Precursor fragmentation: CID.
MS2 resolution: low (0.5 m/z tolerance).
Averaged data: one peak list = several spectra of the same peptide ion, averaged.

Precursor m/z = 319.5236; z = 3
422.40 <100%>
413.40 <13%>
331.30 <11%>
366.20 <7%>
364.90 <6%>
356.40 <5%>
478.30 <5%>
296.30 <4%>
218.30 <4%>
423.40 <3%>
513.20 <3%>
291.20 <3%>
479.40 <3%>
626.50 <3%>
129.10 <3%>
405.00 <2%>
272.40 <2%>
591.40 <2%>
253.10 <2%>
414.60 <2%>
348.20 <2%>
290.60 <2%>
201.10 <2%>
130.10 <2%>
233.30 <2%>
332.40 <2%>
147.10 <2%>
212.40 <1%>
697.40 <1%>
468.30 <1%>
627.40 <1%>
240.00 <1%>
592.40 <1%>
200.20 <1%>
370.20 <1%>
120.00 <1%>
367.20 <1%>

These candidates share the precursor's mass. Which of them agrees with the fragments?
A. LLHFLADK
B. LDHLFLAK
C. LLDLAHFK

Best fit: B
The b and y ions that match come to 3 for A, 13 for B and 3 for C.

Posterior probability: 0.99
Ion assignments: y(1)-H2O 129.10 | y(2) 218.30 | y(5)(2+) 296.30 | y(3) 331.30 | y(6)(2+) 364.90 | b(3) 366.20 | b(3) 13C 367.20 | y(7)-H2O(2+) 413.40 | y(7)(2+) 422.40 | y(4) 478.30 | y(5) 591.40 | b(5) 626.50 | b(5) 13C 627.40